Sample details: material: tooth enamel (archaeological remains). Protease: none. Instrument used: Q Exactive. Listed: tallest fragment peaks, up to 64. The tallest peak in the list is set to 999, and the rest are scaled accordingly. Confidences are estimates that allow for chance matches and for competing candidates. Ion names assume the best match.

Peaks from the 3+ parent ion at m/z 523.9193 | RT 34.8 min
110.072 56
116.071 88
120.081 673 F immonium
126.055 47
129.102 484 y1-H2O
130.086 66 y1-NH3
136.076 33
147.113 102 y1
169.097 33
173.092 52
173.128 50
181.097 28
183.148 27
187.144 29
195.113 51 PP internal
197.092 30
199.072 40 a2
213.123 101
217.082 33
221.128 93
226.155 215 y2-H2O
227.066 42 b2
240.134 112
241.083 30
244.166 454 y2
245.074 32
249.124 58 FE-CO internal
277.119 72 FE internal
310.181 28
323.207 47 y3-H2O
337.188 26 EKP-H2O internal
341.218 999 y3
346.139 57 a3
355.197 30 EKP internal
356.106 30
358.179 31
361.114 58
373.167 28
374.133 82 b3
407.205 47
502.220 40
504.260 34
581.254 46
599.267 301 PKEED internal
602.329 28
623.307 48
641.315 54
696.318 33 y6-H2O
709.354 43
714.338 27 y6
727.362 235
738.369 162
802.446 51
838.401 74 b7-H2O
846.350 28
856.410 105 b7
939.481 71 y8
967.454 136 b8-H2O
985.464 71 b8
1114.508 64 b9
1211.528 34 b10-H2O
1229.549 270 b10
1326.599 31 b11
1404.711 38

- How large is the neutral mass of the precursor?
  Mass (neutral) 1568.736 Da, computed as (m/z − 1.00728) × 3.

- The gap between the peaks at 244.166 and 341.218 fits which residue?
  The separation is 97.052, consistent with proline (P) at residue mass 97.053.

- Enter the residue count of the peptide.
  It has 13 residues.

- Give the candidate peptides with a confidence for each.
  [Gln->pyro-Glu]-QDFEKPKEEDPPK - 99%

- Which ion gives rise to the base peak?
  The ion observed at m/z 341.218 is y3. It represents the last 3 residues (PPK), charge 1+.

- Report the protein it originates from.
  Enamelin (ENAM, Q9NRM1), residues 222 to 234.